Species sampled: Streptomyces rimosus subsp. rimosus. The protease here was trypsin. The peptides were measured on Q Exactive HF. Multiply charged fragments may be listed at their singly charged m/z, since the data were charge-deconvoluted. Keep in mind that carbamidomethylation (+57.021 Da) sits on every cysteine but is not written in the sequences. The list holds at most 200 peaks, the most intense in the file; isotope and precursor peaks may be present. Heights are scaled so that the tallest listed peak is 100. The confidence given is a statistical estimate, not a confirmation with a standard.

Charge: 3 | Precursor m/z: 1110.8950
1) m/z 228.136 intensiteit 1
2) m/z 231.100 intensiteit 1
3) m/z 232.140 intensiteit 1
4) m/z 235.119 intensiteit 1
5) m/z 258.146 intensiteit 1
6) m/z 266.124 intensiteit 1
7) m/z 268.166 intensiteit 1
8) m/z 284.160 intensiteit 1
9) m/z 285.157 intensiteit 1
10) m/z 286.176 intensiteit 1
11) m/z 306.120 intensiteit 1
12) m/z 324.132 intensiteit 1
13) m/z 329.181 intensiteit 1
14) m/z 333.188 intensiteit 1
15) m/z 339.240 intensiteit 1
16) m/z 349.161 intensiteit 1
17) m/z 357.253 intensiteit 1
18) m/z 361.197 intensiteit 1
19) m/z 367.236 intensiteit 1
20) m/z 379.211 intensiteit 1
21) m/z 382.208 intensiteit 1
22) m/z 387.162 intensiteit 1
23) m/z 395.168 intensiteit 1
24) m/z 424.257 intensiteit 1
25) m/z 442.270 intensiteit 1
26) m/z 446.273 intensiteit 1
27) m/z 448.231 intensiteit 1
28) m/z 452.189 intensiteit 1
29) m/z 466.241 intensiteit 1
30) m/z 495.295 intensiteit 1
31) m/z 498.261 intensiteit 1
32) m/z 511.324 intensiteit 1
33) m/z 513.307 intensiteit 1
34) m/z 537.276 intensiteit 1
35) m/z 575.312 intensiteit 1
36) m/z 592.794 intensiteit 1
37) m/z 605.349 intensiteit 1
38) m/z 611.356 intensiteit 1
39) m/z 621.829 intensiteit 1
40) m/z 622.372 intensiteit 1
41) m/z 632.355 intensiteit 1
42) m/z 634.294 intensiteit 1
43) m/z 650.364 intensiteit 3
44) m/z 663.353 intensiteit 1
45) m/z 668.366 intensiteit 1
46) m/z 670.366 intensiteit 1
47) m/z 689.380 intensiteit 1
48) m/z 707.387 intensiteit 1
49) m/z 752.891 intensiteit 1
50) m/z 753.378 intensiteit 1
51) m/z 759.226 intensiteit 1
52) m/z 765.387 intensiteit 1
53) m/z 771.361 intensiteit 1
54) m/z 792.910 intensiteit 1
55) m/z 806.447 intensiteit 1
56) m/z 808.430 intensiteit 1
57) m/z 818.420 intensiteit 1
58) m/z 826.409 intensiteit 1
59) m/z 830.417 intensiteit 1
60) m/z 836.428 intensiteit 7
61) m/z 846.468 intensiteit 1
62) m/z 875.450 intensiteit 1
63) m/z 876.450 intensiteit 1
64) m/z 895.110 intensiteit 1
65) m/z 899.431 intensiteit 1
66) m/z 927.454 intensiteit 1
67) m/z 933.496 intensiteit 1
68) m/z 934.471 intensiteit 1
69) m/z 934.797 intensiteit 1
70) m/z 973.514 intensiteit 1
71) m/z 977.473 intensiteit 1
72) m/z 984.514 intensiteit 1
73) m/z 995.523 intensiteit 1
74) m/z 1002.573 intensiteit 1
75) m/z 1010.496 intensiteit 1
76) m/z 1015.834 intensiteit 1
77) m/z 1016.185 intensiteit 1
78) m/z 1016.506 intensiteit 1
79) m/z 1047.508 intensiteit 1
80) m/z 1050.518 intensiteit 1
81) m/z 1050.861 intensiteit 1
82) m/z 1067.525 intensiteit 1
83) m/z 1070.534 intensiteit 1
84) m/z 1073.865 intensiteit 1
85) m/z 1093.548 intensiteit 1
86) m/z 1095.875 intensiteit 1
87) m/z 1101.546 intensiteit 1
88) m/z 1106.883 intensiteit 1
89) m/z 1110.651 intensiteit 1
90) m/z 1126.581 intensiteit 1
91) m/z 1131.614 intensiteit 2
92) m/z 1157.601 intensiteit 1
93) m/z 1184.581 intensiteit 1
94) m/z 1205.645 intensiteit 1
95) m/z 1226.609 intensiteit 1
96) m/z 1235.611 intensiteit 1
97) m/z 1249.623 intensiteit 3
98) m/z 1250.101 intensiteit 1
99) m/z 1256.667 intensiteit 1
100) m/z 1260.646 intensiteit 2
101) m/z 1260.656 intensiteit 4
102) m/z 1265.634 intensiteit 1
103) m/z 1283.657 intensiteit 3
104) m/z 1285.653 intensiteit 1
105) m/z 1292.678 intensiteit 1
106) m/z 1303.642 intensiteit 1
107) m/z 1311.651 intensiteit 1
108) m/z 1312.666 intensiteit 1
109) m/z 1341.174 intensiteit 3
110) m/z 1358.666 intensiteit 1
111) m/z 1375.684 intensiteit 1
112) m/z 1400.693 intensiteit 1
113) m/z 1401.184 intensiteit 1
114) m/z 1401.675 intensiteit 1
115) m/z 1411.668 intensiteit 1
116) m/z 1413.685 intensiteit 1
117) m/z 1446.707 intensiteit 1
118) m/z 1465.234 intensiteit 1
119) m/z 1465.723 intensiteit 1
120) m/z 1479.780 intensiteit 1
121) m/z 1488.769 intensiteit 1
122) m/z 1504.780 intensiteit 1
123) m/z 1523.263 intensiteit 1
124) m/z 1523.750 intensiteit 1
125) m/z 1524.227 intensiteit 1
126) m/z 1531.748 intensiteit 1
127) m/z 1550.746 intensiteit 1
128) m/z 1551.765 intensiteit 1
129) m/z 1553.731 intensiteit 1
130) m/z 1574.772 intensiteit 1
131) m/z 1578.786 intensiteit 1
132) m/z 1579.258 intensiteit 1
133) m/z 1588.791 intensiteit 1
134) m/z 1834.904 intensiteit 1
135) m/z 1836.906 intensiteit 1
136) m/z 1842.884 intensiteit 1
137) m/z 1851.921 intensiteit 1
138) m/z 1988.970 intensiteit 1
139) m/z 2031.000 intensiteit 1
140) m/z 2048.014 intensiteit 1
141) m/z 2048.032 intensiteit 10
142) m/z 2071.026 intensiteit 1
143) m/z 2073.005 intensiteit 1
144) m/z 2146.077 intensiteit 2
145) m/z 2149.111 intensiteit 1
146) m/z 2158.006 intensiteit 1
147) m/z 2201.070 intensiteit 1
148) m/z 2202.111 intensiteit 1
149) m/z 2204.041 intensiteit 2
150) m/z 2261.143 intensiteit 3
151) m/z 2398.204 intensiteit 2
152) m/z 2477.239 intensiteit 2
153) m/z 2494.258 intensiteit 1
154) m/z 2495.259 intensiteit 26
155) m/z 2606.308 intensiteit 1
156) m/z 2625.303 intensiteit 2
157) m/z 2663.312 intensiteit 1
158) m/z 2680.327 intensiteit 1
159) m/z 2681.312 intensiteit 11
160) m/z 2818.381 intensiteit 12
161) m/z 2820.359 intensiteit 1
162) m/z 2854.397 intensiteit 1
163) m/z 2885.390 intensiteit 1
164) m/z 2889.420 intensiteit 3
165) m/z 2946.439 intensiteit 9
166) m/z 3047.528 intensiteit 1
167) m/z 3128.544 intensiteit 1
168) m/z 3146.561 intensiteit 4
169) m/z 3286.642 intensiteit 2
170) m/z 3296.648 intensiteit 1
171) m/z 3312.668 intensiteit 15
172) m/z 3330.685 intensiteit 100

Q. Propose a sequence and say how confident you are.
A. {"LATVGAHGEPHNVPVSFEIDEERGTIEITGR": 0.99}

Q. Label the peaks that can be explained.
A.
- 3330.685: precursor
- 2495.259: y22
- 2818.381: y25
- 2681.312: y24
- 2048.032: y18
- 2946.439: y27
- 836.428: b9
- 3146.561: y29
- 1260.656: y11
- 2261.143: y20
- 1341.174: y24^2
- 2889.420: y26
- 1283.657: b13
- 650.364: b7
- 2477.239: y22-H2O
- 1131.614: y10
- 2398.204: y21
- 707.387: b8
- 1488.769: y13
- 622.372: a7
- 1002.573: y9
- 808.430: a9
- 2885.390: b27
- 3128.544: y29-H2O
- 1184.581: b12
- 446.273: y4
- 2663.312: y24-H2O
- 495.295: b6-H2O
- 818.420: b9-H2O
- 1851.921: y16
- 286.176: b3
- 2071.026: b20
- 1070.534: b11
- 268.166: b3-H2O
- 2031.000: y18-NH3
- 324.132: int(HGE)
- 846.468: y8
- 2606.308: y23-H2O
- 632.355: b7-H2O
- 1015.834: y28^3
- 448.231: int(PHNV)
- 1401.675: y25-H2O^2 2nd isotope
- 592.794: b12^2
- 1375.684: y12
- 689.380: b8-H2O
- 367.236: b4-H2O
- 232.140: y2
- 424.257: b5-H2O
- 1265.634: b13-H2O
- 1358.666: y12-NH3
- 1578.786: b30^2
- 1303.642: y23-H2O^2
- 333.188: y3
- 513.307: b6
- 1401.184: y25-H2O^2 isotope
- 266.124: int(GAH)
- 575.312: y5
- 235.119: int(PH)
- 395.168: int(AHGE)
- 306.120: int(HGE-H2O)
- 1400.693: y25-H2O^2
- 349.161: int(PHN)
- 1479.780: b15
- 1523.263: y28^2
- 442.270: b5
- 621.829: y11-H2O^2
- 258.146: int(TVG)
- 284.160: int(PVS)
- 228.136: int(VGA)
- 329.181: int(ATVG)